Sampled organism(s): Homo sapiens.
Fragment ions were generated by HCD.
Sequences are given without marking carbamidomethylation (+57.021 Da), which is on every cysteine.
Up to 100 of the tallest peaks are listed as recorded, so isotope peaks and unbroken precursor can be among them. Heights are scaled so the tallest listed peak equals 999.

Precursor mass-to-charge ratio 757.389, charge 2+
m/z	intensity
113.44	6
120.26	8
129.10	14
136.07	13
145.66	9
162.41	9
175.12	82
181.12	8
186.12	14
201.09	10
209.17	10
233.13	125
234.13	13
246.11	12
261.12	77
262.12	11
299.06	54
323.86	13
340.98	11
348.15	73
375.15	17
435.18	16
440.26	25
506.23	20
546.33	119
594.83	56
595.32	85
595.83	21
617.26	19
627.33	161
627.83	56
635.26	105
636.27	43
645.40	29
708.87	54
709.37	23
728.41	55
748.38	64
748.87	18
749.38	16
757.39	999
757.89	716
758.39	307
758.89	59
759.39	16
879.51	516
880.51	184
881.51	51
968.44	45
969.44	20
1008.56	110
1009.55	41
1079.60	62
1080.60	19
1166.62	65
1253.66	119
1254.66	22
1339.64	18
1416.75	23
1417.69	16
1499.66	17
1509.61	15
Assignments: 136.07 -> imm(Y); 175.12 -> y1; 201.09 -> internal AE; 233.13 -> a2; 234.13 -> a2 M+1; 246.11 -> internal SSA; 261.12 -> b2; 262.12 -> b2 M+1; 348.15 -> b3; 375.15 -> internal SSAE; 435.18 -> b4; 440.26 -> y8^2; 506.23 -> b5; 546.33 -> y5; 617.26 -> b6-H2O; 627.33 -> y12^2; 627.83 -> y12^2 M+1; 635.26 -> b6; 636.27 -> b6 M+1; 645.40 -> y6; 708.87 -> y13^2; 709.37 -> y13^2 M+1; 748.38 -> prec-H2O^2; 748.87 -> prec-NH3^2; 749.38 -> prec-NH3^2 M+1; 757.39 -> prec^2; 757.89 -> prec^2 M+1; 758.39 -> prec^2 M+2; 758.89 -> prec^2 M+3; 879.51 -> y8; 880.51 -> y8 M+1; 881.51 -> y8 M+2; 968.44 -> b9; 969.44 -> b9 M+1; 1008.56 -> y9; 1079.60 -> y10; 1080.60 -> y10 M+1; 1166.62 -> y11; 1253.66 -> y12; 1254.66 -> y12 M+1; 1339.64 -> b13
Candidate: PYSSAEPHVSGVKR, very high, 99%
Modifications: none
Explained intensity: 90%
Cleavages seen: 9 of 13
Source protein: Transcription intermediary factor 1-beta (TRIM28, Q13263)
Position in protein: 457-470
Observed mass: 1512.763 Da
Residues the ladder does not order: P7-H8, S10-K13